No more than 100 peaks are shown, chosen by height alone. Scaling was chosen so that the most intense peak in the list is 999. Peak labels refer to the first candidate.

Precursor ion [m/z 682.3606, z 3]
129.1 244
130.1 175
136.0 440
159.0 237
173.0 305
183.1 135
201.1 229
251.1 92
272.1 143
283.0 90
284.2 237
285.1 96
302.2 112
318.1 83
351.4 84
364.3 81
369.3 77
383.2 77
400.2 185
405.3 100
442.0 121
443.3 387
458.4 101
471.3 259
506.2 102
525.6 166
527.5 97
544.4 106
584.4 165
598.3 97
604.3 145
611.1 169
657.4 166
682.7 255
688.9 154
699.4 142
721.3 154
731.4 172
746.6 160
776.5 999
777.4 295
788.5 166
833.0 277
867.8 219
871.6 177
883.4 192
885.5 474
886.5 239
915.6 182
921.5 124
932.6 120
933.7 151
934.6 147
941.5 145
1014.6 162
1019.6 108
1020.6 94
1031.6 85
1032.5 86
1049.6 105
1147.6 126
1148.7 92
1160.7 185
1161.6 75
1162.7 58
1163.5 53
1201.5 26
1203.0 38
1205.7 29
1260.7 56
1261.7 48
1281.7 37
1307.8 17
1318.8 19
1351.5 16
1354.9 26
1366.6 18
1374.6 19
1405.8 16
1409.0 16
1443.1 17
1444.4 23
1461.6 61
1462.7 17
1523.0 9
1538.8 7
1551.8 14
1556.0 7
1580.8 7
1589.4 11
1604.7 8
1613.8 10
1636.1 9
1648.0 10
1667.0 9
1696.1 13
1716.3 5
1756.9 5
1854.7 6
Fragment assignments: 400.2 y4, 471.3 y5 +A, 584.4 y6 +L, 788.5 y8 +GF, 885.5 y9 +P, 443.3 y9++, 1014.6 y10 +E, 159.0 b3++ +KTS, 932.6 b9, 1031.6 b10 +V, 1160.7 b11 +E, 1461.6 b14 +PGF, 383.2 y4-NH3, 731.4 y7 or b7, 886.5 y9 M+1, 1161.6 b11 M+1, 1462.7 b14 M+1
ID: KTSLDVSNSVEPGFLAPGAR
Match confidence: 99%
PTMs: none
Calculated mass: 2044.0589 Da
Precursor mass error: +0.5 ppm
Share of listed intensity explained: 25%
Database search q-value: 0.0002

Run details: The sample was sourced from Mus musculus. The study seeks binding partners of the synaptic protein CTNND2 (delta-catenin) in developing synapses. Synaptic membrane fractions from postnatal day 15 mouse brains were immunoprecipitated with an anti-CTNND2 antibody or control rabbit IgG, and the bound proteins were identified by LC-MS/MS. The sample: strain: Swiss; material: brain synaptic membrane fraction; time: postnatal day 15. The peptides come from proteins digested with trypsin. How were the spectra acquired? On Orbitrap Fusion, using HCD. The fragment scans are low resolution (about ±0.5 m/z).